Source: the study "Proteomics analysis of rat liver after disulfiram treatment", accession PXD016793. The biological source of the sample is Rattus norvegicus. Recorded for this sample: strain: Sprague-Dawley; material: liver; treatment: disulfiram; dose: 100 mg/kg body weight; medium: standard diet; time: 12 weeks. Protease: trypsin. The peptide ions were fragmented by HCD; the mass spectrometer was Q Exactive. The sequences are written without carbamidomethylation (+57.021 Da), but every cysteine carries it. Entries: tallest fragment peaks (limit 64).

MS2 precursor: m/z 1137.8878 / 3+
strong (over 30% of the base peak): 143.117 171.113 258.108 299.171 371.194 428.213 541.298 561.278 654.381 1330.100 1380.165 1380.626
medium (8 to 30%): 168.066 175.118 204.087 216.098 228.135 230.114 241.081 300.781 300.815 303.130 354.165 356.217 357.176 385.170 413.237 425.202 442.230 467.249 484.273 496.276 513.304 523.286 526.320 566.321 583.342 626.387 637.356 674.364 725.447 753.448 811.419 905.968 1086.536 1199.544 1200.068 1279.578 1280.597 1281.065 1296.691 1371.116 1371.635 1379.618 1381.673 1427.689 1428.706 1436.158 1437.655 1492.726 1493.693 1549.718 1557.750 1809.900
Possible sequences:
* AVQELLVTCGEDTADRPEMPIFQHIGYGHK (prob. 90%)
Molecular formula: C149H231N41O47S2 | Calculated monoisotopic mass: 3410.6387 Da | Precursor error: +0.8 ppm | Intensity explained: 64% | Source protein: Cytochrome P450 2D3 (Cyp2d3, P12938) | Observed mass: 3410.642 Da | Order not fixed by the main ion series: A1-V2, C9-D15, R16-M19, P20-I21, F22-Q23, G26-K30
Assigned peaks:
561.278 y5
674.364 y6
811.419 y7
1086.536 y9
1296.691 y11
1809.900 y15
1279.578 y22^2
1330.100 y23^2
1379.618 y24^2
1436.158 y25^2
1492.726 y26^2
171.113 b2
299.171 b3
428.213 b4
541.298 b5
654.381 b6
753.448 b7
1371.116 y24-17^2
523.286 b5-18
637.356 b6-17
143.117 a2
513.304 a5
626.387 a6
228.135 int. VQ
230.114 int. QE-28
258.108 int. QE
356.217 int. ELL
357.176 int. VQE
371.194 int. QEL
484.273 int. QELL